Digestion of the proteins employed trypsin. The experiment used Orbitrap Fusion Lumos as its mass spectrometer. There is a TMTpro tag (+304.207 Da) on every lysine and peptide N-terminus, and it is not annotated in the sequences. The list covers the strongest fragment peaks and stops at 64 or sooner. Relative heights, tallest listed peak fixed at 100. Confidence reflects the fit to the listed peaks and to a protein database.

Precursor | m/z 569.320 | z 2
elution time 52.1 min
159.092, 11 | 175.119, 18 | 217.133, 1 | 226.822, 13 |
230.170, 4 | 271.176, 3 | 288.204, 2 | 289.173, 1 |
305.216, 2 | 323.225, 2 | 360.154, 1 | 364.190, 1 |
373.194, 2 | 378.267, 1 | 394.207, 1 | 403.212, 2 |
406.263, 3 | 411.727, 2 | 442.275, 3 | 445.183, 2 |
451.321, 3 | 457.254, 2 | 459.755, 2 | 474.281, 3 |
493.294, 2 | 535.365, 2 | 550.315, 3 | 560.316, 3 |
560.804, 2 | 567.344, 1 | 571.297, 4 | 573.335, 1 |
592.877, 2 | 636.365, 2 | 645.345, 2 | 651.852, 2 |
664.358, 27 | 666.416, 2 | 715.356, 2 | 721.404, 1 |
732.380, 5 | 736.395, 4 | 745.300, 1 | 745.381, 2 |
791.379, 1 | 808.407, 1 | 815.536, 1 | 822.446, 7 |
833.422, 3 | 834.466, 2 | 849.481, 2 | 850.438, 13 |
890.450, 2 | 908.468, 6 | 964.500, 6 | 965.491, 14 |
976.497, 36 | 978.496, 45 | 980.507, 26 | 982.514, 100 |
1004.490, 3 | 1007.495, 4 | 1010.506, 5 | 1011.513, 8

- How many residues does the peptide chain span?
  7 residues long.

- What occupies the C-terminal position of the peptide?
  R, that is, arginine.

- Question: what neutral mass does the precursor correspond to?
  The expression (m/z − 1.00728) × 2 evaluates to 1136.625 Da.

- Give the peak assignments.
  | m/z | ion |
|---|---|
| 159.092 | immonium W |
| 175.119 | y1 |
| 271.176 | y2-NH3 |
| 288.204 | y2 |
| 305.216 | tag ion |
| 378.267 | a1 |
| 406.263 | b1 |
| 445.183 | SGNW internal |
| 457.254 | y3-NH3 |
| 474.281 | y3 |
| 493.294 | b2 |
| 550.315 | b3 |
| 560.316 | prec-H2O 2+ |
| 560.804 | prec-NH3 2+ |
| 571.297 | y4-NH3 |
| 636.365 | a4 |
| 645.345 | y5 |
| 664.358 | b4 |
| 715.356 | y6-NH3 |
| 732.380 | y6 |
| 822.446 | a5 |
| 850.438 | b5 |

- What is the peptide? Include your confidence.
    TSGNWLR (99%)

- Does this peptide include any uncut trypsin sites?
  There are none.

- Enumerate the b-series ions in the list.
  b1, b2, b3, b4 and b5.